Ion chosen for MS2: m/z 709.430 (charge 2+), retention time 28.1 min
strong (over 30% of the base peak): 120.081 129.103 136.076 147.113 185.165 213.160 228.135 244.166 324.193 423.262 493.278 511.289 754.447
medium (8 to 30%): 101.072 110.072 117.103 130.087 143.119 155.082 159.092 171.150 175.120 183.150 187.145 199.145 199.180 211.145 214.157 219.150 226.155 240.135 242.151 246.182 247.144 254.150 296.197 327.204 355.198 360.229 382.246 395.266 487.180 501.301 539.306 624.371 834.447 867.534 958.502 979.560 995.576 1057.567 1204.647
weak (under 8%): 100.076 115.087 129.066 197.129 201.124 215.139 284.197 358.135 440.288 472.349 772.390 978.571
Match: [Gln->pyro-Glu]-QIVVQLPGVKEPK
Certainty: 0.99
Mods: cyclisation to pyroglutamate on the N-terminus; Formula: C66H112N16O18; Calculated mass: 1416.8341 Da; Matched intensity: 45%; Cleavages seen: 7 of 12; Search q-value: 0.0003; Protein: Protein translocase subunit SecD (secD, A0A0K2GGE0); Position in protein: 181-193; Protein's organism: Nitrospira moscoviensis; Precursor neutral mass: 1416.845 Da; Order not shown by the fragments: Q1-V3, P7-V9, K10-E11
Assigned peaks: 147.113 [y1]; 244.166 [y2]; 501.301 [y4]; 754.447 [y7]; 867.534 [y8]; 324.193 [b3]; 423.262 [b4]; 129.103 [y1-H2O]; 130.087 [y1-NH3]; 226.155 [y2-H2O]; 355.198 [y3-H2O]; 978.571 [y9-NH3]; 197.129 [a2]; 296.197 [a3]; 395.266 [a4]; 254.150 [int. PGV]; 327.204 [int. VVQ]; 382.246 [int. PGVK]; 440.288 [int. IVVQ]; 511.289 [int. PGVKE]; 101.072 [imm(Q)]

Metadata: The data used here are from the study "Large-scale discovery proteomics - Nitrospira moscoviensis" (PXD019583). Source organism: Nitrospira moscoviensis. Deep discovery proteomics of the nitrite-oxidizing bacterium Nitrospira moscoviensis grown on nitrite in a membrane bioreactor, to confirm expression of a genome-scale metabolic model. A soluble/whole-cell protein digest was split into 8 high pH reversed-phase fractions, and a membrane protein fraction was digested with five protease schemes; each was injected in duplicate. Experimental condition: strain: M-1; genome: NZ_CP011801.1; material: cells; medium: NOB mineral salts medium with nitrite; setting: membrane bioreactor, steady state; extract: membrane protein fraction (DDM solubilised). The protein sample was treated with trypsin for digestion. Acquisition instrument: Q Exactive.